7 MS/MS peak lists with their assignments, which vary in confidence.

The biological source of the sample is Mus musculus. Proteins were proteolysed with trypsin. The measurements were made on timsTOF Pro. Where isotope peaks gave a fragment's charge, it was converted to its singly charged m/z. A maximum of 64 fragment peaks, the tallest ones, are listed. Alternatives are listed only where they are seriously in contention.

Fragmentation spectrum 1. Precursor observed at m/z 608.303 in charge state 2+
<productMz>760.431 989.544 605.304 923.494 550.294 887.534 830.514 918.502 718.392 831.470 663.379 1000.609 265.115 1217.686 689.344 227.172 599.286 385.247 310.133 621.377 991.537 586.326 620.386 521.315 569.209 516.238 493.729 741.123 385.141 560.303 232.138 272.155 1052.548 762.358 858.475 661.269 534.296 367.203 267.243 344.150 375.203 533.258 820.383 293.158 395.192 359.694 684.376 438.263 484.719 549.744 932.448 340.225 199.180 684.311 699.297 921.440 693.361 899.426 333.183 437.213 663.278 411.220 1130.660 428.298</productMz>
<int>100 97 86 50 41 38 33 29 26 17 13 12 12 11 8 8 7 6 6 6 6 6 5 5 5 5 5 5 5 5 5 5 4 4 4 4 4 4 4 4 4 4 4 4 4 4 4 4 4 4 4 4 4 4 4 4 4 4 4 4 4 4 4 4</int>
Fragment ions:
y3 +FDR: 437.213
y4 +I: 550.294
y5 +L: 663.379
y6 +P: 760.431
y7 +Y: 923.494
a2: 265.115
Best match: YEYPLIFDR
Probability correct: 0.99

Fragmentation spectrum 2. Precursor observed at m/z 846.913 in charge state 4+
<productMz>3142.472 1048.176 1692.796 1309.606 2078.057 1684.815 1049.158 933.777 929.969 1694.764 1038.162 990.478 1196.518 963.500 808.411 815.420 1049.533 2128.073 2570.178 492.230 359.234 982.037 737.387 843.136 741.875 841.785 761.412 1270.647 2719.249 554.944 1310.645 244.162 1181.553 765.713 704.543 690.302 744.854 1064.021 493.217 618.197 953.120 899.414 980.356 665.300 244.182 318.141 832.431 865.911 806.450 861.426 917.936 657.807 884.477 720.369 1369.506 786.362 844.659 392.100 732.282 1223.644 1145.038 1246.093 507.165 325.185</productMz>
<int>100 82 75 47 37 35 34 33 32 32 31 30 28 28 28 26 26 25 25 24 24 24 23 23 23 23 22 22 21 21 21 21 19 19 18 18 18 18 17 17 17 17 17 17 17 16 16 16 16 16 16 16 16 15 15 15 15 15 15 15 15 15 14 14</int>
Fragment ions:
y2 +PK: 244.162
y8: 815.420
y15²⁺: 865.911
y16²⁺ +K: 929.969
b21: 2570.178
b23³⁺ +TQ: 933.777
b25³⁺ +GI: 990.478
b5-H2O²⁺: 318.141
Best match: KFFDDLGEENLFAKPNIFC(+57.02)HFTQGIGDPK
Probability correct: 0.60
Also possible: another sequence or form (confidence 0.40)

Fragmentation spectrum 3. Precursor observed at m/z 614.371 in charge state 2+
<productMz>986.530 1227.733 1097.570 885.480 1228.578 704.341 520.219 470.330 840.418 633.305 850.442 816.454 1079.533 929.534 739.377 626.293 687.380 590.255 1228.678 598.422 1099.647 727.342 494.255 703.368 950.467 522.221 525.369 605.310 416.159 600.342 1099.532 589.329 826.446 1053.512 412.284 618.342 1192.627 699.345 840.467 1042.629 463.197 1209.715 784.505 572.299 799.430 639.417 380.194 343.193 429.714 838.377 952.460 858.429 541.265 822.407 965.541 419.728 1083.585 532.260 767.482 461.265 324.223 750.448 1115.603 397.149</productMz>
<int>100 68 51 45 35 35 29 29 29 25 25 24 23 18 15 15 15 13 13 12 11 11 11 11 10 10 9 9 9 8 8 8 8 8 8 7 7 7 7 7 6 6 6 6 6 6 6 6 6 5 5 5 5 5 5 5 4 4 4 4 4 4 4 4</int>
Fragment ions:
y4: 461.265
y5 +Q: 589.329
y6 +N: 703.368
y7 +I: 816.454
y8 +L: 929.534
y9 +L: 1042.629
y10 +G: 1099.647
b4: 412.284
b5 +I: 525.369
b6 +N: 639.417
b7 +Q: 767.482
y5-NH3: 572.299
y7-NH3: 799.430
b7-NH3: 750.448
b9-NH3: 965.541
precursor: 1227.733
Best match: KGLLINQQSVK
Probability correct: 0.90

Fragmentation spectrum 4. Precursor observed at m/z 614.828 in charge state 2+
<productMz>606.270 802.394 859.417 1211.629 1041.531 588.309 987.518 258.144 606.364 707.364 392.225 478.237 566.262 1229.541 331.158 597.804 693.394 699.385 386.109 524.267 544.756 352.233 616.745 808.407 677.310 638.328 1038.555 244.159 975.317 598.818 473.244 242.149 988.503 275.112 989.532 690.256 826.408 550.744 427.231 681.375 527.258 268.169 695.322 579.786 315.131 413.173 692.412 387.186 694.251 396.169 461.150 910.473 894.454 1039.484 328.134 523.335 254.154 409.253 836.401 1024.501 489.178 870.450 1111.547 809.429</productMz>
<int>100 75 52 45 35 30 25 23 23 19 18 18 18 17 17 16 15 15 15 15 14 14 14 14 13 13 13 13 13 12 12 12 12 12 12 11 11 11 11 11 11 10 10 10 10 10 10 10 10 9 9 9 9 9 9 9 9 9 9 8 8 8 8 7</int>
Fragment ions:
y5: 606.270
y7 +PV: 802.394
y8 +G: 859.417
y9 +K: 987.518
b2 +QL: 242.149
y2-H2O: 258.144
y3-NH3: 387.186
b3-H2O: 352.233
b4-H2O: 409.253
b5-NH3²⁺: 254.154
b6-NH3: 606.364
b7-H2O: 692.412
b7-NH3: 693.394
b8-NH3: 808.407
Best match: QLKGPVSDQEK
Probability correct: 0.90

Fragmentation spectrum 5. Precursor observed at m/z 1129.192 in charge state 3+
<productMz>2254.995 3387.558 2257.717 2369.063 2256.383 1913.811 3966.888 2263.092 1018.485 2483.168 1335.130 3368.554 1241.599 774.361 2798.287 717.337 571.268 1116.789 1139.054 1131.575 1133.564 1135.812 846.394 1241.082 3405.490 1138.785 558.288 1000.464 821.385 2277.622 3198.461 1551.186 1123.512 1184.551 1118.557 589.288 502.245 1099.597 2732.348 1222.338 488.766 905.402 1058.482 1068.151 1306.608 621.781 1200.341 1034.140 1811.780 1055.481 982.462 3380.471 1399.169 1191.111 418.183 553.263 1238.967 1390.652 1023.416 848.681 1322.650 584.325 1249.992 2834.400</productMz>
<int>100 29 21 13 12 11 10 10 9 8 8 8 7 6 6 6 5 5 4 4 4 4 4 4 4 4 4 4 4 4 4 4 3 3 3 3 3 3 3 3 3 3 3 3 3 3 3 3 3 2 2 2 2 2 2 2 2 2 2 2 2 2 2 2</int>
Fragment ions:
y18: 1913.811
y21 +PLM: 2254.995
y22²⁺ +I: 1184.551
y23²⁺ +L: 1241.082
y24²⁺ +M: 1306.608
y25²⁺ +G: 1335.130
y26²⁺ +Q: 1399.169
y29³⁺ +TDS: 1034.140
b5: 502.245
b6 +S: 589.288
b7 +Q: 717.337
b8 +G: 774.361
b9 +M: 905.402
b10 +L: 1018.485
b11 +I: 1131.575
y26-NH3²⁺: 1390.652
b6-H2O: 571.268
b10-H2O: 1000.464
precursor-NH3³⁺: 1123.512
Best match: SVVTDSQGMLIPLMTPSGHPVC(+57.02)NAESWGDSGR
Probability correct: 0.90

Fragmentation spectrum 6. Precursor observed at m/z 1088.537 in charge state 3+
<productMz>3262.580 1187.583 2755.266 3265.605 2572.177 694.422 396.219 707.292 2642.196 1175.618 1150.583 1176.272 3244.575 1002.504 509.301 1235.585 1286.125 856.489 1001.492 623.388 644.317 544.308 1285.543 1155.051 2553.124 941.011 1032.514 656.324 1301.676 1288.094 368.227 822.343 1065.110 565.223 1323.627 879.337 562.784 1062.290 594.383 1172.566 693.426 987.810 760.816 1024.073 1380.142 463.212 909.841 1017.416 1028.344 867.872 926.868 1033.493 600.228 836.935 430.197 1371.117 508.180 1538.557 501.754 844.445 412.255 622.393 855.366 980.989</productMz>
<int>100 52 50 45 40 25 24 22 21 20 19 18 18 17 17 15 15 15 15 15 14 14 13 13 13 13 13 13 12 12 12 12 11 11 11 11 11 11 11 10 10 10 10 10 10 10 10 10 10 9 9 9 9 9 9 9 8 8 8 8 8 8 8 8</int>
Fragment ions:
y9: 1001.492
y11 +GN: 1172.566
y24: 2642.196
y25 +L: 2755.266
b5: 396.219
b6 +I: 509.301
b7 +L: 622.393
b8 +A: 693.426
b9 +Y: 856.489
y4-NH3: 463.212
y23-H2O: 2553.124
a5: 368.227
y9+i: 1002.504
Best match: GPLAGILAYTEDQVVSTDFNGNPHSSIFDAK
Probability correct: 0.60
Also possible: another sequence or form (confidence 0.40)

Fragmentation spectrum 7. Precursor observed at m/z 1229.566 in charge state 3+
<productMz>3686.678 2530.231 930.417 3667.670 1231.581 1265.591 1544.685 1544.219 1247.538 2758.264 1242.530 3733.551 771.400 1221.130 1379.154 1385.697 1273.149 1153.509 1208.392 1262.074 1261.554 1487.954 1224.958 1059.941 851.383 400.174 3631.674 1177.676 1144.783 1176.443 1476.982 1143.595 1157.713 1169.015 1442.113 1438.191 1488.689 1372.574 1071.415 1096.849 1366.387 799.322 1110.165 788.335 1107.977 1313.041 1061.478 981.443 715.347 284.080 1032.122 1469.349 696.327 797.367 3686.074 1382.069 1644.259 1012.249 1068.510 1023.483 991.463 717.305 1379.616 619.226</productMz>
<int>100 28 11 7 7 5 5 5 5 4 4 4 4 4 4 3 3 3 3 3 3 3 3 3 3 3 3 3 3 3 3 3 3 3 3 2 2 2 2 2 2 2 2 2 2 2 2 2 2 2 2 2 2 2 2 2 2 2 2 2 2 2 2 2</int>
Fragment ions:
y28²⁺: 1379.154
y31²⁺ +NTD: 1544.219
y33²⁺ +SI: 1644.259
b9: 930.417
b7-H2O: 696.327
b8-H2O: 797.367
b32-H2O²⁺: 1544.685
precursor: 3686.678
Best match: VNDASINTDPAASTSASAVDVKPAASC(+57.02)AETGFDMSTK
Probability correct: 0.60
Also possible: another sequence or form (confidence 0.40)